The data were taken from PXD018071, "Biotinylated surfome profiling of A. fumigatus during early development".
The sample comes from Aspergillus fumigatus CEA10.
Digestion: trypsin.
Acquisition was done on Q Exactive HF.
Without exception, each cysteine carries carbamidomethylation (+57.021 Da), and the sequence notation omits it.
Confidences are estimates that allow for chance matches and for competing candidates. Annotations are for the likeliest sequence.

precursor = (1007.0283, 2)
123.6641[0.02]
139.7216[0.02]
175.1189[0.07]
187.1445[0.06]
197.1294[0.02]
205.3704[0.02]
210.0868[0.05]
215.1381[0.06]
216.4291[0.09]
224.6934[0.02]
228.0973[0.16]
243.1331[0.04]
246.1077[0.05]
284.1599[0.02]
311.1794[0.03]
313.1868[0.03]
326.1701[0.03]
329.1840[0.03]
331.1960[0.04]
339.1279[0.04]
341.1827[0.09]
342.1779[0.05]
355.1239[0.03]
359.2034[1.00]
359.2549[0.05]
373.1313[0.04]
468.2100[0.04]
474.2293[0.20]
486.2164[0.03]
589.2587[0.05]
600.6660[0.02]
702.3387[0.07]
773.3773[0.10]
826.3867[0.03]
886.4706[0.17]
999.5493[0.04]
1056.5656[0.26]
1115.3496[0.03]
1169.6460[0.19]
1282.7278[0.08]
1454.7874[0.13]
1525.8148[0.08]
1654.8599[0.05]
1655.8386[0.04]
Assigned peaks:
175.1189  y1
359.2034  y3
474.2293  y4
589.2587  y5
702.3387  y6
773.3773  y7
886.4706  y8
999.5493  y9
1056.5656  y10
1169.6460  y11
1282.7278  y12
1454.7874  y14
1525.8148  y15
246.1077  b3
1654.8599  b17
342.1779  y3-NH3
228.0973  b3-H2O
341.1827  b4-H2O
826.3867  b9-H2O
187.1445  internal TL-CO
197.1294  internal TL-H2O
215.1381  internal TL
243.1331  internal LE
ID: GSTLEAGDILGILALDDPSR
How sure: confident
Modifications: none
Molecular formula: C86H145N23O32
Mass error: -0.3 ppm
Source protein: Acetyl-CoA carboxylase (CUT6, A0A9P8NP38)
Taxon: Aspergillus fumigatus
Observed mass: 2012.042 Da
Peptide ends: one end was not made by the enzyme
Residues the ladder does not order: G1-T3, L4-E5, G7-D8, P18-S19